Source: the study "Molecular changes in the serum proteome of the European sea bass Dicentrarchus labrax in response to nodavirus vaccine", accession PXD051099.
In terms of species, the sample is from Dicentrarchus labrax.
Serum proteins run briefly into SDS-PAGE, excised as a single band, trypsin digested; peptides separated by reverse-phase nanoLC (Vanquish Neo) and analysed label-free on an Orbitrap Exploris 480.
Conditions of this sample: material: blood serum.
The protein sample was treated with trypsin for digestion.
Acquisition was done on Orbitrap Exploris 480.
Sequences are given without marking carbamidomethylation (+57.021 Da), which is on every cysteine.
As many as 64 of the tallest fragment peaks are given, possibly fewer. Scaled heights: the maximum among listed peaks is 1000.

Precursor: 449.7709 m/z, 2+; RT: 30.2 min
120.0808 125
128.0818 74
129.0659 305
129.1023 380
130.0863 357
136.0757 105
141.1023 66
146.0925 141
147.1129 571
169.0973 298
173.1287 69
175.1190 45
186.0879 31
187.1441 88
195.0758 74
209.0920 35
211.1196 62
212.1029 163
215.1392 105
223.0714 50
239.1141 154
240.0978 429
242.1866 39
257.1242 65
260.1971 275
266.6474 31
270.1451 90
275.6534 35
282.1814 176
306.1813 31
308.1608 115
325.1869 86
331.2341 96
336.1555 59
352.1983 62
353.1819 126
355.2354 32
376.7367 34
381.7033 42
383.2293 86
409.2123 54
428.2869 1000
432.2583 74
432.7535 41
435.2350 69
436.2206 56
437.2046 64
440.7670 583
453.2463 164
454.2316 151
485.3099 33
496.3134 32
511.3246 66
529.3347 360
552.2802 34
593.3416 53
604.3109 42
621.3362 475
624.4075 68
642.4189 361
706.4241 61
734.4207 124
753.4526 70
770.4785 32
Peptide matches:
- QQLTPAIK, 99%
PTMs: none
Formula: C40H71N11O12
Precursor error: -1.2 ppm
Precursor neutral mass: 897.527 Da
Peptide ends: one end was not made by the enzyme
Peak labels: y1-H2O 129.10, y1-NH3 130.09, internal PA-CO 141.10, y1 147.11, internal PA 169.10, internal LT-CO 187.14, internal LT 215.14, b2-H2O 239.11, b2-NH3 240.10, y2-H2O 242.19, b2 257.12, y2 260.20, internal TPA 270.15, internal PAI 282.18, y3 331.23, b3-H2O 352.20, b3-NH3 353.18, y7-H2O²⁺ 376.74, internal LTPA 383.23, y4 428.29, precursor-H2O²⁺ 440.77, b4-H2O 453.25, b4-NH3 454.23, y5-H2O 511.32, y5 529.33, b6-H2O 621.34, y6-H2O 624.41, y6 642.42, b7-H2O 734.42, y7-NH3 753.45, y7 770.48